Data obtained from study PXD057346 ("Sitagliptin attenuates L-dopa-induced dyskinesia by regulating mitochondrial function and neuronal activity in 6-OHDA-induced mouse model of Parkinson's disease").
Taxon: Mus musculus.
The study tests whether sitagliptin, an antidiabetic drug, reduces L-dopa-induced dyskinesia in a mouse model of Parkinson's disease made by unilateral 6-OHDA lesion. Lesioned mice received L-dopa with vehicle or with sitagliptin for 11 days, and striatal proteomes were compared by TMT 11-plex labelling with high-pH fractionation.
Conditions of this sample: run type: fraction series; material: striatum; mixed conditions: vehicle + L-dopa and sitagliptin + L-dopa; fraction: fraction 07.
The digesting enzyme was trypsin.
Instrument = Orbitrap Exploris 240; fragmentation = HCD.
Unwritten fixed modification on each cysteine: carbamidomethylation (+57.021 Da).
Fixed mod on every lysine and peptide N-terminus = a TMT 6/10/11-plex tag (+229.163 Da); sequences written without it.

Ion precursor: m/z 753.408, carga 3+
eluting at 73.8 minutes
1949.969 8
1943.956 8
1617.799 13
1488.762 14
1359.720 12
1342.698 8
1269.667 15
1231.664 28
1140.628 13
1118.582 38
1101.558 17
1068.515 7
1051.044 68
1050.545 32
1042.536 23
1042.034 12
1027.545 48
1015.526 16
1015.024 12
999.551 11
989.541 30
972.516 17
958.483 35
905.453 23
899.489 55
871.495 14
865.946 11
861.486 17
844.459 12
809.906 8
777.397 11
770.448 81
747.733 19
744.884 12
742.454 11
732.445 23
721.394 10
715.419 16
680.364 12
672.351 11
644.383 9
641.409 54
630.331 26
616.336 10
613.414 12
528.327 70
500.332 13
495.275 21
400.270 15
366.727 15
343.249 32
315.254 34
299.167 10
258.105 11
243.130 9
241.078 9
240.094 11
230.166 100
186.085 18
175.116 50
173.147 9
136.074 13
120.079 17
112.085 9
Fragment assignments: 230.17 = cleaved tag, 770.45 = b(5), 528.33 = b(3), 899.49 = b(6), 641.41 = b(4), 175.12 = y(1), 1027.55 = b(7), 1118.58 = y(7), 958.48 = y(14) 2+, 315.25 = a(1), 343.25 = b(1), 989.54 = y(6), 1231.66 = y(8), 732.45 = y(4), 495.28 = y(6) 2+, 747.73 = precursor-NH3 3+, 186.09 = internal GQ, 972.52 = y(6)-NH3, 1101.56 = y(7)-NH3, 861.49 = y(5), 715.42 = y(4)-NH3, 1269.67 = b(9), 366.73 = y(4) 2+, 400.27 = b(2), 1488.76 = y(10), 871.50 = a(6), 1140.63 = b(8), 1617.80 = y(11), 500.33 = a(3), 613.41 = a(4), 844.46 = y(5)-NH3, 744.88 = y(10) 2+, 1359.72 = y(9), 680.36 = y(9) 2+, 999.55 = a(7), 258.11 = internal EQ, 240.09 = internal EQ-H2O, 865.95 = y(12) 2+, 742.45 = a(5), 616.34 = y(8) 2+, 299.17 = internal GQL, 112.09 = Imm-R-NH3, 644.38 = y(3)-NH3, 243.13 = internal LE, 1342.70 = y(9)-NH3
Best hit: IGQLEEQLEQEAKER (99%)
Elemental formula: C91[13C]8H166N24[15N]2O33 | Intensity explained: 77% | Bonds covered: 12 of 14 | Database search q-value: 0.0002 | Neutral mass: 2257.202 Da | Stretches of unproven order: A12-E14